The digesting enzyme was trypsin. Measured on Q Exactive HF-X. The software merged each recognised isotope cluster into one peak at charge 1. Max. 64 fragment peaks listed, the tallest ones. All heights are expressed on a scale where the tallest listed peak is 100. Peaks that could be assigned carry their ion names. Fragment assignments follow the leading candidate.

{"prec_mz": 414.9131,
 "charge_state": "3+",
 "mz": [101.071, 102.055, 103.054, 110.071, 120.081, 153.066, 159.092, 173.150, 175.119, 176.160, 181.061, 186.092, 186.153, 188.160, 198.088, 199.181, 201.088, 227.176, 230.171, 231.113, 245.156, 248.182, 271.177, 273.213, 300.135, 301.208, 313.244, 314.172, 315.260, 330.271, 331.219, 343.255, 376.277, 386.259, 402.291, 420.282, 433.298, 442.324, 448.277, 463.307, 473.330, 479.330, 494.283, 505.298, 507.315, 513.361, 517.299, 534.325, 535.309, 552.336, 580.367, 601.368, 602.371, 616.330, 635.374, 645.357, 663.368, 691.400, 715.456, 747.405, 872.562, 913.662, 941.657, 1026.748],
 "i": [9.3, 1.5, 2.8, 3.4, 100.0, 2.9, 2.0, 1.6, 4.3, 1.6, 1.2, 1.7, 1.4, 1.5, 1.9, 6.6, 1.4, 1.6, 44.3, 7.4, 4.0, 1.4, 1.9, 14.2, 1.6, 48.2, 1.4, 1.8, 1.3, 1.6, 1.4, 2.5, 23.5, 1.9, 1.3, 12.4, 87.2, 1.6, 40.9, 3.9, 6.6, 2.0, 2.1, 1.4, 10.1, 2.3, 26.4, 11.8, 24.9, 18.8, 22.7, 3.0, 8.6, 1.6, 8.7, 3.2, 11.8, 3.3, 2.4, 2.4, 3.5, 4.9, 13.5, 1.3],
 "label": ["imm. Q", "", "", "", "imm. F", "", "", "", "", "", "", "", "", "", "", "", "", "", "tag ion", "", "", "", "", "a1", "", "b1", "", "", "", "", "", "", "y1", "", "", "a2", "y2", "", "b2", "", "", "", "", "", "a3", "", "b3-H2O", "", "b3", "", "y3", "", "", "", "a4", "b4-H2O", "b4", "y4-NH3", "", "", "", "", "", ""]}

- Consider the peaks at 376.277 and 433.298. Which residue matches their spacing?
  With a residue mass of 57.021, glycine (G) matches the gap of 57.021.

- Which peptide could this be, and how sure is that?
  [TMT6plex]-AFSQFGK[TMT6plex]
Reliability: 98%

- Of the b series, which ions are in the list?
  b1, b2, b3 and b4.

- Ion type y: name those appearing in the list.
  y1, y2 and y3.

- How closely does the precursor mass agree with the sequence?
  theoretical_mz=414.9131; error=+0.1 ppm.